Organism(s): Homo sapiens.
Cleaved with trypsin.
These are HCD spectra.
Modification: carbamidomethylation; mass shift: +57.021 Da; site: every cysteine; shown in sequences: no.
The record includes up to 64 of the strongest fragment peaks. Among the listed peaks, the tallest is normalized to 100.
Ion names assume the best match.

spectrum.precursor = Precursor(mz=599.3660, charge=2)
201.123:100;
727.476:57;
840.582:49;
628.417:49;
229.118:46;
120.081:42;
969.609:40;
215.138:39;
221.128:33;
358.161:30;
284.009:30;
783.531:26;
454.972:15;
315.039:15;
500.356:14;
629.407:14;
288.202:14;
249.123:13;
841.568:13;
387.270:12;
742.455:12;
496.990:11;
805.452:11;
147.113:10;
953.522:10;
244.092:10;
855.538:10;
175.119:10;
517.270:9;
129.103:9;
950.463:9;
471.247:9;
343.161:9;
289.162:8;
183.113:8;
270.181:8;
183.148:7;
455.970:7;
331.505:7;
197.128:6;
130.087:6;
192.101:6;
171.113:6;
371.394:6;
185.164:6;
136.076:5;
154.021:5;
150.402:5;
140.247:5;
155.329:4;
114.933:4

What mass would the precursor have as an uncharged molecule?
That works out to 1196.717 Da: (m/z − 1.00728) × 2.

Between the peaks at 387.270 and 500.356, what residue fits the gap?
The observed gap, 113.086, agrees with the residue mass of leucine or isoleucine (L/I), 113.084.

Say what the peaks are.
175.119 [y1] | 201.123 [a2] | 229.118 [b2] | 288.202 [y2] | 358.161 [b3] | 387.270 [y3] | 471.247 [b4] | 500.356 [y4] | 628.417 [y5] | 727.476 [y6] | 840.582 [y7] | 969.609 [y8]

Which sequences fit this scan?
DLELVQLVLR, 0.99